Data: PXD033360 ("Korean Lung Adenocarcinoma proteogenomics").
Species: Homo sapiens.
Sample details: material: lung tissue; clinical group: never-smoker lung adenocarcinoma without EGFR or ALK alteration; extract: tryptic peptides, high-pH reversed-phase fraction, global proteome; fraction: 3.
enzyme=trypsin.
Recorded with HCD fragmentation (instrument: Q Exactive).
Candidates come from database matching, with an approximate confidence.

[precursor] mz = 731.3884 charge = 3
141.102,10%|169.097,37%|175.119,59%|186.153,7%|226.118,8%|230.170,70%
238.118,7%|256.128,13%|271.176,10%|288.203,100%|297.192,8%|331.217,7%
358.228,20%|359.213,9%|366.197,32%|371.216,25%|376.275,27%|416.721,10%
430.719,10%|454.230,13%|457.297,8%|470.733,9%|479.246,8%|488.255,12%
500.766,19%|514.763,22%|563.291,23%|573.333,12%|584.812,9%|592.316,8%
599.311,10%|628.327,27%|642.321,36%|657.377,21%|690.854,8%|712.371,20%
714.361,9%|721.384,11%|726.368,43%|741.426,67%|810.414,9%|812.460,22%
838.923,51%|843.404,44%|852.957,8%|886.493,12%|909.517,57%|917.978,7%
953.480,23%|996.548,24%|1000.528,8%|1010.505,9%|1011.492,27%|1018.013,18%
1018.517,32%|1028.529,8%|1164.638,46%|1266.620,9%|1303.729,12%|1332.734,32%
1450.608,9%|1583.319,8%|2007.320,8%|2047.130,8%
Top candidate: [+229.1629]-EESREPAPASPAPAGVEIR
ID confidence: near certain
Mods: a TMT 6/10/11-plex tag on the N-terminus
Chemical formula: C91[13C]4H155N26[15N]O32
Calculated monoisotopic mass: 2191.1436 Da
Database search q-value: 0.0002
Source protein: Isoform LCRMP-4 of Dihydropyrimidinase-related protein 3 (DPYSL3, Q14195-2)
Position in protein: 93-111
Taxon: Homo sapiens
Precursor neutral mass: 2191.143 Da
Stretches of unproven order: S3-R4, P13-A14, V16-E17
Peak identities:
141.102,10% PA-CO internal|169.097,37% PA internal|175.119,59% y_1|186.153,7% unknown|226.118,8% PAG internal|230.170,70% cleaved tag
238.118,7% PAS-H2O internal|256.128,13% PAS internal|271.176,10% y_2-NH3|288.203,100% y_2|297.192,8% unknown|331.217,7% a_1
358.228,20% unknown|359.213,9% b_1|366.197,32% b_4²⁺|371.216,25% y_7²⁺|376.275,27% unknown|416.721,10% unknown
430.719,10% b_5²⁺|454.230,13% PAGVE internal|457.297,8% unknown|470.733,9% b_6-NH3²⁺|479.246,8% b_6²⁺|488.255,12% b_2
500.766,19% unknown|514.763,22% b_7²⁺|563.291,23% b_8²⁺|573.333,12% y_5|584.812,9% unknown|592.316,8% unknown
599.311,10% unknown|628.327,27% unknown|642.321,36% b_10²⁺|657.377,21% unknown|690.854,8% b_11²⁺|712.371,20% unknown
714.361,9% b_4-NH3|721.384,11% unknown|726.368,43% b_12²⁺|741.426,67% y_7|810.414,9% b_14²⁺|812.460,22% y_8
838.923,51% b_15²⁺|843.404,44% b_5-NH3|852.957,8% y_17²⁺|886.493,12% unknown|909.517,57% y_9|917.978,7% unknown
953.480,23% unknown|996.548,24% y_10|1000.528,8% a_7|1010.505,9% b_7-H2O|1011.492,27% b_7-NH3|1018.013,18% unknown
1018.517,32% unknown|1028.529,8% b_7|1164.638,46% y_12|1266.620,9% b_10-NH3|1303.729,12% unknown|1332.734,32% y_14
1450.608,9% unknown|1583.319,8% unknown|2007.320,8% unknown|2047.130,8% unknown